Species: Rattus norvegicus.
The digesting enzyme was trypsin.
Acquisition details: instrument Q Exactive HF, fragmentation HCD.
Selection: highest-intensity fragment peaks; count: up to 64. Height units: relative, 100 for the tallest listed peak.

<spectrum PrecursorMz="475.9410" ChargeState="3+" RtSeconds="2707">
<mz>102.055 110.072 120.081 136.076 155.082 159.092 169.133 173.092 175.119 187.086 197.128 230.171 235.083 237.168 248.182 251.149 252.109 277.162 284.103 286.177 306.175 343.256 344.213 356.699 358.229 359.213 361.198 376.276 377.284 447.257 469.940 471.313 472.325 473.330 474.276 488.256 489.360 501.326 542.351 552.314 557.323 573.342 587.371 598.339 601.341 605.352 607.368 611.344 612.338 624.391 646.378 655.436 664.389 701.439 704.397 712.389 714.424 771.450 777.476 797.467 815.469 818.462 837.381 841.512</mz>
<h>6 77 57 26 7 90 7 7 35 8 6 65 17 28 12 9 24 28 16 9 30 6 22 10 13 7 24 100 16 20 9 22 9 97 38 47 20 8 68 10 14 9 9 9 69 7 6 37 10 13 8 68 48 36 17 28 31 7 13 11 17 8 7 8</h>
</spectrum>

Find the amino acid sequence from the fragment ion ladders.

The precursor sits at m/z 475.9410 with charge 3+, so the neutral mass is 1424.801 Da.

y-ion series, C-terminus onward, starting at 19.018 (water plus a proton):
y1 175.119: +156.101 = R
y2 361.198: +186.079 = W
y4 611.344: +250.146 = a mass that would fit H + L/I
y5 712.389: +101.045 = T
The whole peptide (MH+) lies 713.42 above the last y ion, matching residues not identified by this step

b ions read from the N-terminal end; the starting point is a proton (1.007):
b1 359.213: +358.206 = E with the terminal +229.16
b2 488.256: +129.043 = E
b3 601.341: +113.085 = L/I
b4 714.424: +113.083 = L/I
b5 815.469: +101.045 = T

What the steps support is [TMT6plex]-EELLT(250.146 Da)WR; they leave the rest open. L is written for L/I.

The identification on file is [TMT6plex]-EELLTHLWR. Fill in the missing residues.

250.146: HL, 250.143 by calculation
The whole peptide comes to 1424.798 Da, against 1424.801 measured.

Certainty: near certain, 99%
Fragment matches: 102.055 Imm-E | 110.072 Imm-H | 159.092 Imm-W | 175.119 y1 | 230.171 tag ion | 306.175 y4^2 | 356.699 y5^2 | 359.213 b1 | 361.198 y2 | 469.940 precursor-H2O^3 | 488.256 b2 | 573.342 a3 | 601.341 b3 | 611.344 y4 | 712.389 y5 | 714.424 b4 | 797.467 b5-H2O | 815.469 b5
Probably mixed in: [TMT6plex]-QLALWNPK[TMT6plex]/3 at m/z 476.63, with 376.276 y1 | 471.313 b2 | 473.330 y2 | 542.351 b3 | 587.371 y3 | 655.436 b4 | 841.512 b5